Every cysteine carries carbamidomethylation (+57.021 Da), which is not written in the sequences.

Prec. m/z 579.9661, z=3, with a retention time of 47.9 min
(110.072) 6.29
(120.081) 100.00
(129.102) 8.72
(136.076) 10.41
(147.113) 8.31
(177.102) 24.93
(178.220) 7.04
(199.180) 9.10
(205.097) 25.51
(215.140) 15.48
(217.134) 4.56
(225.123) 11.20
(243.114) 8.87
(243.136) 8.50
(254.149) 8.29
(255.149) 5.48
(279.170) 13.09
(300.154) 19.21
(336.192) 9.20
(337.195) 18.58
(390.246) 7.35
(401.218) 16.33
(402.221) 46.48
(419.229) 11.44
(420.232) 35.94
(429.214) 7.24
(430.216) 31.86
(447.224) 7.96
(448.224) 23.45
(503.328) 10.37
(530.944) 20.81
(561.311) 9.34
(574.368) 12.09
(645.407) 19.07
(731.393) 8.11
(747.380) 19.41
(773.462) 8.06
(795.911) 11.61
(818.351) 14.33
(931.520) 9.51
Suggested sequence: FPDLESEFQAAISRK (prob. 50%) / FPDLESEFQAALSRK (prob. 50%)
These differ only by I and L, which have the same mass.
Matched peaks for the leading candidate: 120.081: imm(F) | 530.944: y14 3+ | 747.380: y13 2+ | 645.407: y6 | 818.351: b7 | 279.170: y5-NH3 2+ | 574.368: y5 | 795.911: y14 2+ | 503.328: y4 | 129.102: y1-H2O | 147.113: y1 | 773.462: y7 | 390.246: y3 | 217.134: a2

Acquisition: Sample conditions: run type: standard; material: synthetic tryptic peptide pool. Acquisition: HCD on Orbitrap Fusion ETD. These are synthetic peptides, not a digest.